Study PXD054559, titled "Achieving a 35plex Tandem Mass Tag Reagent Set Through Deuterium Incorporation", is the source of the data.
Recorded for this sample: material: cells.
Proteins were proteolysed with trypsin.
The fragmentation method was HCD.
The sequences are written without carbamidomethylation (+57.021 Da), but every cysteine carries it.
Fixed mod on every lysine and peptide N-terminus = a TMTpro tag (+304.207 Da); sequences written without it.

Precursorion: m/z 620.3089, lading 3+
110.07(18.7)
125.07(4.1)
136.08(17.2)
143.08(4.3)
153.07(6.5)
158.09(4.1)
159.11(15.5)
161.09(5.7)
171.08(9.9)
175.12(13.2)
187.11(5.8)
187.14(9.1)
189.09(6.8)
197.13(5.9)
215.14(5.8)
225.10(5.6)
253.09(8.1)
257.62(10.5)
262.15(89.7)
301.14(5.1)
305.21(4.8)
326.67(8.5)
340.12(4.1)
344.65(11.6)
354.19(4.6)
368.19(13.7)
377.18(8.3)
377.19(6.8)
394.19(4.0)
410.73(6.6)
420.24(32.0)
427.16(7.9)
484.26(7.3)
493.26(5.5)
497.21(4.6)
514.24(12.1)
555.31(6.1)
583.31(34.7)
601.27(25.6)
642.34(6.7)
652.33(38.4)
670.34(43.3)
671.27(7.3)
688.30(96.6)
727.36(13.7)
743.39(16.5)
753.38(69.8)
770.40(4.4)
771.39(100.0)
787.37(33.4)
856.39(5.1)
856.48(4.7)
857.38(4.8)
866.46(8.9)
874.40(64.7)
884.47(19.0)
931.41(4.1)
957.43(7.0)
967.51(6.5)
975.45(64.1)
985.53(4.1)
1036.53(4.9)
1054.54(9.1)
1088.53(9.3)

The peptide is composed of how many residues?
The peptide has 14 residues.

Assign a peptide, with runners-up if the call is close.
* DYSTLTSVSSHDSR	0.99

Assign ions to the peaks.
{"b4": 771.39, "y6": 688.30, "y2": 262.15, "b4-H2O": 753.38, "y8": 874.40, "y9": 975.45, "b3": 670.34, "b3-H2O": 652.33, "b2": 583.31, "y7": 787.37, "b1": 420.24, "y5": 601.27, "b5": 884.47, "Imm-H": 110.07, "Imm-Y": 136.08, "a4": 743.39, "internal SV-CO": 159.11, "y1": 175.12, "y4": 514.24, "y6^2": 344.65, "y4^2": 257.62, "internal ST-H2O": 171.08, "y10": 1088.53, "internal TL-CO": 187.14, "b7-H2O": 1054.54, "b5-H2O": 866.46, "y3": 377.18, "internal HD": 253.09, "internal SSHD": 427.16, "y6-NH3": 671.27, "y9-H2O": 957.43, "internal ST": 189.09, "a3": 642.34, "b6-H2O": 967.51, "a2": 555.31, "internal TL-H2O": 197.13, "internal SV": 187.11, "internal TL": 215.14, "internal ST-CO": 161.09, "internal SH": 225.10, "y5^2": 301.14, "y8-H2O": 856.39, "y8-NH3": 857.38, "tag ion": 305.21, "a5": 856.48, "y4-NH3": 497.21, "y1-NH3": 158.09, "internal SHD": 340.12, "y7^2": 394.19}

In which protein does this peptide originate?
Integrin beta-4 (ITGB4, P16144), residues 1509 to 1522.

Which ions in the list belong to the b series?
b1, b2, b3, b4 and b5.

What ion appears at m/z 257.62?
m/z 257.62 is due to y4^2, that is, the last 4 residues (HDSR), charge 2+.

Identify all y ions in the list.
y1, y2, y3, y4, y5, y6, y7, y8, y9 and y10.